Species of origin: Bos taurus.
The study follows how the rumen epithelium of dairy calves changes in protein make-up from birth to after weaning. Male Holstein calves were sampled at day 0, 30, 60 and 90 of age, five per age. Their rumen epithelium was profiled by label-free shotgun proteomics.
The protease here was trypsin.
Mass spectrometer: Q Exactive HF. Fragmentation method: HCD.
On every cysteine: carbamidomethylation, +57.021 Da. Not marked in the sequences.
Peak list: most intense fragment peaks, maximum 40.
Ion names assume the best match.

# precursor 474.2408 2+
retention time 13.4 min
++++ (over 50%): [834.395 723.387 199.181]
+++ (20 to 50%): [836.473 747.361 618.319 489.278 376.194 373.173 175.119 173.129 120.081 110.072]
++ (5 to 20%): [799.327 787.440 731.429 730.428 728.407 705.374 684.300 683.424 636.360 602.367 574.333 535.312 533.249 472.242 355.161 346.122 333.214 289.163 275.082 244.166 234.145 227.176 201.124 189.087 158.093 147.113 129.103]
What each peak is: 158.093 is y1-17; 175.119 is y1; 275.082 is b3; 289.163 is y2; 346.122 is b4; 376.194 is y3; 489.278 is y4; 602.367 is y5; 730.428 is y7; 787.440 is y8
Rank 1: CGGALISNR [moderate, 65%]; or LSEELSGGR [very weak, 30%]
Precursor neutral mass: 946.467 Da